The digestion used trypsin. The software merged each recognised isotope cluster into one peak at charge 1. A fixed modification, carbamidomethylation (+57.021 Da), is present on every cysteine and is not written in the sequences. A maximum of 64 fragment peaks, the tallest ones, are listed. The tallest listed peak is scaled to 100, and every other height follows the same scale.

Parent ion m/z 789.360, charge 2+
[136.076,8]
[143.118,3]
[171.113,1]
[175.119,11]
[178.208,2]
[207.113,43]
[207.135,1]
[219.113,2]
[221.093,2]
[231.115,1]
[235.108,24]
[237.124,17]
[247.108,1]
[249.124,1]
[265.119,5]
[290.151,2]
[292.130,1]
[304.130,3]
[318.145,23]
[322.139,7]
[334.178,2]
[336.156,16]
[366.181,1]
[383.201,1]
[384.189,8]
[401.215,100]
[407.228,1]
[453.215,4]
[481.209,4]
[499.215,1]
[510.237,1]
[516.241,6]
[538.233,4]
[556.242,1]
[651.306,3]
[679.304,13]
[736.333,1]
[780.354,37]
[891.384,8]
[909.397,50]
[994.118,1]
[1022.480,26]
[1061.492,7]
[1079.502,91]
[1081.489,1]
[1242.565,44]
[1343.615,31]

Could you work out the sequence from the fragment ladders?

The precursor appears at m/z 789.360 with charge 2+; its neutral mass is 1576.705 Da.

The y-ion series, read from the C-terminus, with a start of 19.018 (water plus a proton):
y1 175.119: +156.101 = R
y3 401.215: +226.096 = a gap consistent with E + P
y4 516.241: +115.026 = D
y5 679.304: +163.063 = Y
y6 780.354: +101.050 = T
y7 909.397: +129.043 = E
y8 1022.480: +113.083 = L/I
y9 1079.502: +57.022 = G
y10 1242.565: +163.063 = Y
y11 1343.615: +101.050 = T
Difference between MH+ and the last y ion: 234.10 = a gap consistent with A + Y, or F + S, or H + P

b ions: N-terminus first, starting mass one proton (1.007):
b2 235.108: +234.101 = a gap consistent with A + Y, or F + S, or H + P
b3 336.156: +101.048 = T
b4 499.215: +163.059 = Y
b5 556.242: +57.027 = G

Combined: (234.101 Da)TYGLETYD(226.096 Da)R. These steps give only the mass of each gap. Mass does not tell L from I, so L stands for either.

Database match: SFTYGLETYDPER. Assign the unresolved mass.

The gap of 234.101 is SF, calculated 234.100.
The gap of 226.096 is PE, calculated 226.095.
Calculated mass 1576.705 Da; observed 1576.705 Da.

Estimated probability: 0.99
Peak labels:
  136.076 imm Y
  143.118 int. GL-CO
  171.113 int. GL
  175.119 y1
  207.113 a2
  221.093 int. YG
  231.115 int. FT-H2O
  235.108 b2
  237.124 int. TY-CO
  247.108 int. TY-H2O
  249.124 int. FT
  265.119 int. TY
  304.130 int. TYG-H2O
  318.145 b3-H2O
  322.139 int. TYG
  334.178 int. YGL
  336.156 b3
  383.201 y3-H2O
  384.189 y3-NH3
  401.215 y3
  481.209 b4-H2O
  499.215 b4
  516.241 y4
  538.233 b5-H2O
  556.242 b5
  679.304 y5
  780.354 y6
  891.384 y7-H2O
  909.397 y7
  1022.480 y8
  1061.492 y9-H2O
  1079.502 y9
  1242.565 y10
  1343.615 y11